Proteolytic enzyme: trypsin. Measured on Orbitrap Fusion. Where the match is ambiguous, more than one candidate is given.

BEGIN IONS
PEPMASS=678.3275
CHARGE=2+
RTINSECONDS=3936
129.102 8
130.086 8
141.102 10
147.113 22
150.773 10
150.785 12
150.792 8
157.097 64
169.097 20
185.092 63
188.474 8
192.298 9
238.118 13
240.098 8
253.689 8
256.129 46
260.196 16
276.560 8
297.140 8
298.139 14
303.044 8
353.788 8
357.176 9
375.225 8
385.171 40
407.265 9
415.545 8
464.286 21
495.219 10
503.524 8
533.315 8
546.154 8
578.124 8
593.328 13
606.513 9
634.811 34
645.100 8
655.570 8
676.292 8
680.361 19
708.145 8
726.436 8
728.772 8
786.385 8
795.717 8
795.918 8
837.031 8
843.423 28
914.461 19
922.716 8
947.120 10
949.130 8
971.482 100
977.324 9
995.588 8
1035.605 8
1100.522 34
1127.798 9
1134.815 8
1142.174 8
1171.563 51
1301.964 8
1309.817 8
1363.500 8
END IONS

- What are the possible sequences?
  SPAEGAYSEGFIK, probability 0.99

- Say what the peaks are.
  971.482,y9
157.097,a2
185.092,b2
1171.563,y11
256.129,b3
385.171,b4
1100.522,y10
634.811,y12++
843.423,y7
147.113,y1
464.286,y4
169.097,int(PA)
914.461,y8
680.361,y6
260.196,y2
298.139,int(PAE)
238.118,b3-H2O
593.328,y5
141.102,int(PA-CO)
495.219,b6-H2O
357.176,a4
407.265,y3
130.086,y1-NH3
676.292,b7
129.102,y1-H2O